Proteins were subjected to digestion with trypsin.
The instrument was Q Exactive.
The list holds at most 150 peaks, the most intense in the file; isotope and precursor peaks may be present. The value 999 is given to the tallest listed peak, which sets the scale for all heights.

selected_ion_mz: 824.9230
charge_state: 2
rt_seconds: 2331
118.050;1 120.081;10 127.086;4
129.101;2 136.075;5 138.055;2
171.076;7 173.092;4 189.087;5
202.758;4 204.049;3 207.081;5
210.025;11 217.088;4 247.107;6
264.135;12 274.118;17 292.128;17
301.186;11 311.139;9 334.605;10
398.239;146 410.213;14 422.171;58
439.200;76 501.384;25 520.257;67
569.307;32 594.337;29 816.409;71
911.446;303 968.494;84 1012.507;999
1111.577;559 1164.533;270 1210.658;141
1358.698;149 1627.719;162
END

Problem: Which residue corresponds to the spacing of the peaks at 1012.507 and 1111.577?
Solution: Peak-to-peak difference 99.070; matches valine (V), residue mass 99.068.

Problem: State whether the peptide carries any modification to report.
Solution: Negative.

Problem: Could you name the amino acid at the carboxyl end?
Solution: Lysine (K)

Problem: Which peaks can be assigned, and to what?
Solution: 120.081 = Imm-F | 129.101 = y1-18 | 136.075 = Imm-Y | 264.135 = a2 | 274.118 = b2-18 | 292.128 = b2 | 301.186 = y3 | 311.139 = YF internal | 398.239 = y4 | 422.171 = b3-17 | 439.200 = b3 | 520.257 = b4-18 | 569.307 = y6 | 816.409 = precursor-17^2 | 911.446 = y10 | 1012.507 = y11 | 1111.577 = y12 | 1210.658 = y13

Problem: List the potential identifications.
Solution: QYFVVTGGVEGNPGPK, 99%

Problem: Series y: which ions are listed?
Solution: y3, y4, y6, y10, y11, y12 and y13.

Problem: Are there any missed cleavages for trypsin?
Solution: The peptide contains none.